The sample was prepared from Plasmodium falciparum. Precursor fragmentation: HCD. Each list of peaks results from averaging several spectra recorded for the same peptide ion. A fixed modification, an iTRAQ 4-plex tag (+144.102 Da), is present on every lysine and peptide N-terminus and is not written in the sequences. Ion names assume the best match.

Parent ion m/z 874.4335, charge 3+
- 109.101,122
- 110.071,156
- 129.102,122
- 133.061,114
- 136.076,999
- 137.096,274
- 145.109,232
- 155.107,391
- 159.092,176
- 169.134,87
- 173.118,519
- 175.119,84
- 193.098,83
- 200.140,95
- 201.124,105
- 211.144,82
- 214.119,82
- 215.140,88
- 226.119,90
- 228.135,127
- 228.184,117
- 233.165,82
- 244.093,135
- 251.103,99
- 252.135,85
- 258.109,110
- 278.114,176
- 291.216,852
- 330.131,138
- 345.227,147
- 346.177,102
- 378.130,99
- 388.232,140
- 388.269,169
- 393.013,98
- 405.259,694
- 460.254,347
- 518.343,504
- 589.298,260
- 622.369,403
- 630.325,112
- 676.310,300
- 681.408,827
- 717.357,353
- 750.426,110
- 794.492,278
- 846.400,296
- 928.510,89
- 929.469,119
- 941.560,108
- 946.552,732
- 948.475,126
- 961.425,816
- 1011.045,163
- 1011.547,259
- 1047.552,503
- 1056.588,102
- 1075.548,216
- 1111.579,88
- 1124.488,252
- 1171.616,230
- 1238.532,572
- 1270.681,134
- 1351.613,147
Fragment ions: y1+ = 291.216, y2+ = 405.259, y3+ = 518.343, y4+ = 681.408, y5+ = 794.492, y6+ = 941.560, y7+ = 1056.588, y8+ = 1171.616, y9+ = 1270.681, b2+ = 345.227, b3+ = 460.254, b4+ = 589.298, b5+ = 717.357, b6+ = 846.400, b7+ = 961.425, b8+ = 1124.488, b9+ = 1238.532, b10+ = 1351.613, y2-NH3+ = 388.232, int(NI-CO) = 200.140, int(NI) = 228.135, int(EQ) = 258.109, int(YN) = 278.114, int(VDD) = 330.131, int(DDF) = 378.130, imm. Y = 136.076, whole tag = 145.109
Sequence: SIDEQEDYNIVDDFIYLNK
Probability: 99%
Mods: only the fixed ones; Molecular formula: C112[13C]6H177N25[15N]2O40; Calculated monoisotopic mass: 2620.2788 Da; Intensity explained: 57%; Stretches of unproven order: S1-I2